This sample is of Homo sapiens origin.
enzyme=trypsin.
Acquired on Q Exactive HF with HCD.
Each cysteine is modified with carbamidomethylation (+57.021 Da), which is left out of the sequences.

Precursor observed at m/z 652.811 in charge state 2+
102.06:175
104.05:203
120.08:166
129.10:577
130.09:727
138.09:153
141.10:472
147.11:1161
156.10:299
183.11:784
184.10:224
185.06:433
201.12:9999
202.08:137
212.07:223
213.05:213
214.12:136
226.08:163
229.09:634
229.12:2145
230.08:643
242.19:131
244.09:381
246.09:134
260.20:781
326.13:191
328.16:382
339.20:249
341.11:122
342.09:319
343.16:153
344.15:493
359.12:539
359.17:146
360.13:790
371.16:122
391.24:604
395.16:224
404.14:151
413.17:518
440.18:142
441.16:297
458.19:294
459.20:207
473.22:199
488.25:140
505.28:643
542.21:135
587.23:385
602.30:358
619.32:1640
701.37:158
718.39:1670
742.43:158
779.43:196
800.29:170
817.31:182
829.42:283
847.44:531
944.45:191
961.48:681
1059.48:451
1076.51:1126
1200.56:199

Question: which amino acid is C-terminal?
Lysine (K).

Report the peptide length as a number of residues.
11 amino acid residues.

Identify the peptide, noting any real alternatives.
DLDNEVNNMLK
Reliability: very high

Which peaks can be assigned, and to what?
  147.11 y1
  260.20 y2
  391.24 y3
  505.28 y4
  619.32 y5
  718.39 y6
  847.44 y7
  961.48 y8
  1076.51 y9
  229.12 b2
  344.15 b3
  458.19 b4
  587.23 b5
  129.10 y1-H2O
  130.09 y1-NH3
  242.19 y2-H2O
  488.25 y4-NH3
  602.30 y5-NH3
  701.37 y6-NH3
  829.42 y7-H2O
  944.45 y8-NH3
  1059.48 y9-NH3
  326.13 b3-H2O
  440.18 b4-H2O
  441.16 b4-NH3
  201.12 a2
  202.08 int. DN-CO
  214.12 int. VN
  226.08 int. NE-H2O
  229.09 int. NN
  230.08 int. DN
  244.09 int. NE
  246.09 int. NM
  328.16 int. VNN
  341.11 int. DNE-H2O
  343.16 int. LDN
  359.12 int. DNE
  359.17 int. NML
  360.13 int. NNM
  459.20 int. VNNM
  473.22 int. NNML
  102.06 imm(E)
  104.05 imm(M)

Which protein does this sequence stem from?
Laminin subunit gamma-1 (LAMC1, P11047), residues 1456 to 1466.

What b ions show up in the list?
b2, b3, b4 and b5.

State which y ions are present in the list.
y1, y2, y3, y4, y5, y6, y7, y8 and y9.

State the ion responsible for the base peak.
The signal at m/z 201.12 corresponds to a2, namely the first 2 residues (DL), charge 1+, minus CO.